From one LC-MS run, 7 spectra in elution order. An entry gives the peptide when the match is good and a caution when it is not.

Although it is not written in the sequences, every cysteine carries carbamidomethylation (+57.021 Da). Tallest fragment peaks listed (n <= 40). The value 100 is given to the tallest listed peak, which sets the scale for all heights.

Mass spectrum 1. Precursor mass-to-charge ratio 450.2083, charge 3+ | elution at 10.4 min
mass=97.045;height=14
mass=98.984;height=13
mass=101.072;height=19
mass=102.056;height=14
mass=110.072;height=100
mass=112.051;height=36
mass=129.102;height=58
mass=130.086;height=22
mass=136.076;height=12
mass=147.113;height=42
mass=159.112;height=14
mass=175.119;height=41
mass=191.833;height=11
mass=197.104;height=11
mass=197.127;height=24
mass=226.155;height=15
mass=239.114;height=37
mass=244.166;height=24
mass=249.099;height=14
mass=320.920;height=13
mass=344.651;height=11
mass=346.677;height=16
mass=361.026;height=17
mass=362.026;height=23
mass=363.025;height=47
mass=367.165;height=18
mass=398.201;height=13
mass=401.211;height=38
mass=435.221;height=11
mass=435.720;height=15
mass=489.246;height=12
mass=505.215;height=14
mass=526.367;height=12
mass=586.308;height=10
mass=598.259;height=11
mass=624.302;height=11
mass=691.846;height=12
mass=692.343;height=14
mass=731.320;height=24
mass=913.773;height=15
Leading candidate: THEHLDDEQPK
Probability correct: 95%
Calculated mass: 1347.6055 Da
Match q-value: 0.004
Species: Giardia intestinalis
Residues the ladder does not order: T1-H2, E3-H4, D7-Q9
Interpreted peaks: 101.072: imm. Q | 102.056: imm. E | 110.072: imm. H | 129.102: y1-H2O | 130.086: y1-NH3 | 147.113: y1 | 226.155: y2-H2O | 239.114: b2 | 244.166: y2 | 367.165: b6(2+) | 505.215: b4 | 731.320: y6

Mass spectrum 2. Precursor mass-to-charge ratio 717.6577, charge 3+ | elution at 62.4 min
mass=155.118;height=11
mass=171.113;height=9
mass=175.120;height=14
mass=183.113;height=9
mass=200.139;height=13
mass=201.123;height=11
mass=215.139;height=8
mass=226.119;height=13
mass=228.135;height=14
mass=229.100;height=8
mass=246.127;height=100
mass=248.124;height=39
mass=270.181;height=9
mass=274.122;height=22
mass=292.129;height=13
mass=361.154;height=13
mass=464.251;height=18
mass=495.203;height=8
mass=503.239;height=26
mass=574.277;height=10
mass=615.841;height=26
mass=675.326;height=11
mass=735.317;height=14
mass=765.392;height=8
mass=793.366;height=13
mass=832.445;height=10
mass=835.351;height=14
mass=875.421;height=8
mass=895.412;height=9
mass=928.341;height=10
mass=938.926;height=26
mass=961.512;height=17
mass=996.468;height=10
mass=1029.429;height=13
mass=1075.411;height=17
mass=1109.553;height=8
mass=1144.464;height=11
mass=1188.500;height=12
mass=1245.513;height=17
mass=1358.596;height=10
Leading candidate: no peptide assigned

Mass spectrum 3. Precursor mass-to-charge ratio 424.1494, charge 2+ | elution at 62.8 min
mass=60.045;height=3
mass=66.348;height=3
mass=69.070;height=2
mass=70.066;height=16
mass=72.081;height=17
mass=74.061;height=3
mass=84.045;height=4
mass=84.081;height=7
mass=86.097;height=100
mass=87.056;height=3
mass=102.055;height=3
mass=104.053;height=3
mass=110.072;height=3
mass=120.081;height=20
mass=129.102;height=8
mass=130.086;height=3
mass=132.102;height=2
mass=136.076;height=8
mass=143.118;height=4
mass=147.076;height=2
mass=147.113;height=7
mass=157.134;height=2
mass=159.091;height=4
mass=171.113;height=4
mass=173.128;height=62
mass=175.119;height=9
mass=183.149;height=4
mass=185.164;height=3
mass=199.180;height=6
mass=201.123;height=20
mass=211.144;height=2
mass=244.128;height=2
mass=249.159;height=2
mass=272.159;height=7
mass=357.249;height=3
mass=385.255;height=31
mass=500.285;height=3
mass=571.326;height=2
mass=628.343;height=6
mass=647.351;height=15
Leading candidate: none found

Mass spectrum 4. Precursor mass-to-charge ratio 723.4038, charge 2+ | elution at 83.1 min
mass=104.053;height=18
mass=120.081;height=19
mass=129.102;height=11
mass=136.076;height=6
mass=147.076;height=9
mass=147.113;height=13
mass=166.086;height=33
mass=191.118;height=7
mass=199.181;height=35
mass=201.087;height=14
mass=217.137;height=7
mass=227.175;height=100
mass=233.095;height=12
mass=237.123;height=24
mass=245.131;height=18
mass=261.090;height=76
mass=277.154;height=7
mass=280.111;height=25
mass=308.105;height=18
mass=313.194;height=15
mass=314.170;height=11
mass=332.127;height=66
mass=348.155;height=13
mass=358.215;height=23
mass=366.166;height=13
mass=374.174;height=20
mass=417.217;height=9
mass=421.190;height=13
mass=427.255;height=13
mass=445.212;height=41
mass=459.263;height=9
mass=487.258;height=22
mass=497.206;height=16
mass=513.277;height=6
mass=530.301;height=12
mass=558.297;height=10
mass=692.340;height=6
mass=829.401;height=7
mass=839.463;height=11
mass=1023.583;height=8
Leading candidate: no peptide assigned

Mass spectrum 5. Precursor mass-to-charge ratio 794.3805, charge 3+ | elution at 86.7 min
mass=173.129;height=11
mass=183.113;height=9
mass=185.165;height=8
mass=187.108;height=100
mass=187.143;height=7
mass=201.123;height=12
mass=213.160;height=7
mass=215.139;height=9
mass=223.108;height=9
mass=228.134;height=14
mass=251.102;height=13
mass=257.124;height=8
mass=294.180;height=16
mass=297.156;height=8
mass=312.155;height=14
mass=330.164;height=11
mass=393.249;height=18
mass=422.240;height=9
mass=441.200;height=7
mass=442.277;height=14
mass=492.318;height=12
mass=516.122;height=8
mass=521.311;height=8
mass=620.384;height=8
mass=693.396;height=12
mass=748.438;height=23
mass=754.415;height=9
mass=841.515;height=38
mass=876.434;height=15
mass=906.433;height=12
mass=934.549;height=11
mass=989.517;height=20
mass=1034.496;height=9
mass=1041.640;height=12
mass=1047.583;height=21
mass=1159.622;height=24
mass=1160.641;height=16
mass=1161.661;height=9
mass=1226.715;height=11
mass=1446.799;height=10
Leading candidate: unknown

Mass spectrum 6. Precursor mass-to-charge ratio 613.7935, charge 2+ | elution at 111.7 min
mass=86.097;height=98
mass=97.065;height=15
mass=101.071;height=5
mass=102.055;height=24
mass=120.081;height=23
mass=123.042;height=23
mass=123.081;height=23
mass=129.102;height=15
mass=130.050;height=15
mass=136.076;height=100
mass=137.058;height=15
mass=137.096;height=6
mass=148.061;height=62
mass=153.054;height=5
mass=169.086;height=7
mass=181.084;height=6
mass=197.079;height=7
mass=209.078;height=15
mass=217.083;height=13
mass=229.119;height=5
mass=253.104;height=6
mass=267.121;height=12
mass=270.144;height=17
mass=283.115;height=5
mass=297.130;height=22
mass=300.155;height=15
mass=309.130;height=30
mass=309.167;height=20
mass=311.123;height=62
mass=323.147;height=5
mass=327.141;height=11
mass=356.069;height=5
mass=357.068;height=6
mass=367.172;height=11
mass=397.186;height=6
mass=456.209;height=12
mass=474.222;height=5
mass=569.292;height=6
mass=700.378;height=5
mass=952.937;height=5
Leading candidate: SSIADLLSEYE
Probability correct: 90%
Calculated mass: 1225.5714 Da
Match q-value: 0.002
Species: Giardia intestinalis
Residues the ladder does not order: S1-D5, S8-E9
Interpreted peaks: 86.097: imm. L/I | 102.055: imm. E | 130.050: y1-H2O | 136.076: imm. Y | 148.061: y1 | 217.083: internal SE | 229.119: internal DL | 270.144: b3-H2O | 300.155: internal IAD | 311.123: y2 | 456.209: b5-H2O | 474.222: b5 | 569.292: b6-H2O | 700.378: b7

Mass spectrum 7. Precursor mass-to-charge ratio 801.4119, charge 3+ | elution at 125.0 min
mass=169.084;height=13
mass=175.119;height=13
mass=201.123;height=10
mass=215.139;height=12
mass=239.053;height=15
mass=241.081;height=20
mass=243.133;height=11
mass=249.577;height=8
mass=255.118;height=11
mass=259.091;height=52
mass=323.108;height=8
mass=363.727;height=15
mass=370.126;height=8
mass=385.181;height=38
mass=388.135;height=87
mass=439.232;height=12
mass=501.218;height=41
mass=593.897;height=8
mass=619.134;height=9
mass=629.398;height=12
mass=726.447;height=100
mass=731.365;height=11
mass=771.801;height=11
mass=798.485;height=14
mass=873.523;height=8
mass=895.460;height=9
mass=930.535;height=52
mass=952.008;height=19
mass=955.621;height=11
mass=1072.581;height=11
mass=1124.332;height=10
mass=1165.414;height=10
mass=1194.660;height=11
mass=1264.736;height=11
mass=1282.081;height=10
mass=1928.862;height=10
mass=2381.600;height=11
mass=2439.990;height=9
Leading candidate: [+42.0106]-SEELINTIHETYGFPLELVR
Probability correct: 90%
Calculated mass: 2401.2165 Da
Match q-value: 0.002
Species: Giardia intestinalis
Residues the ladder does not order: S1-E2, I5-E10, T11-Y12, L16-V19
Interpreted peaks: 175.119: y1 | 215.139: internal TI | 241.081: b2-H2O | 243.133: internal EL | 259.091: b2 | 363.727: y6(2+) | 370.126: b3-H2O | 388.135: b3 | 501.218: b4 | 629.398: y5 | 726.447: y6 | 873.523: y7 | 930.535: y8 | 1072.581: y18(2+) | 1194.660: y10

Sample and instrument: Species: Giardia lamblia ATCC 50803. Proteomic comparison of two UV-mutagenesis-derived, in vitro selected metronidazole-resistant Giardia intestinalis lines (M1, M2) and a spontaneous sensitive revertant (M1NR) with their parental line WB-C6, to find changes underlying metronidazole resistance. Four replicates per line were grown without metronidazole; M1 was also grown with 20 µM metronidazole. Peptides were produced with trypsin as the protease. Instrument: Q Exactive Plus (fragmentation by HCD).